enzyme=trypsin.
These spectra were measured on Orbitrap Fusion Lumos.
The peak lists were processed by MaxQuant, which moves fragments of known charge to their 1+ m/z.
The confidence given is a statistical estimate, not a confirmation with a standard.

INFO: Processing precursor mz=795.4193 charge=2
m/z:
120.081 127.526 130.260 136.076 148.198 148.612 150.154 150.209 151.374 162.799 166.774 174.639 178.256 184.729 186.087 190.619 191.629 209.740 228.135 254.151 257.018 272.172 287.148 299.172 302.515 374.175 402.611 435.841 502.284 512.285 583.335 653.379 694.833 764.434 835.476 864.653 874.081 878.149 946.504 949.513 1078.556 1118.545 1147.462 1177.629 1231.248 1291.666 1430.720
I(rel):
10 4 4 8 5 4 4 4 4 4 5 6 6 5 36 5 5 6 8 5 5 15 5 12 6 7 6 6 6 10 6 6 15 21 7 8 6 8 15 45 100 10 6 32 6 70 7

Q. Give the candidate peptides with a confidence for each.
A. {"ANINVENAFFTLAR[Label:13C(6)15N(4)]": "high"}

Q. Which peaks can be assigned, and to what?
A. 120.081 immonium F; 186.087 b2; 228.135 internal NI; 299.172 b3; 512.285 b5; 764.434 y6; 835.476 y7; 949.513 y8; 1078.556 y9; 1177.629 y10; 1291.666 y11

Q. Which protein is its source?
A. Ras-related protein Rab-8A (RAB8A, P61006), residues 154 to 167.

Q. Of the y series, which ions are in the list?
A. y6, y7, y8, y9, y10 and y11.

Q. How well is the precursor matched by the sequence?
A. Error +0.2 ppm vs. calculated m/z 795.4191.

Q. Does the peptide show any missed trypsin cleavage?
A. None were missed.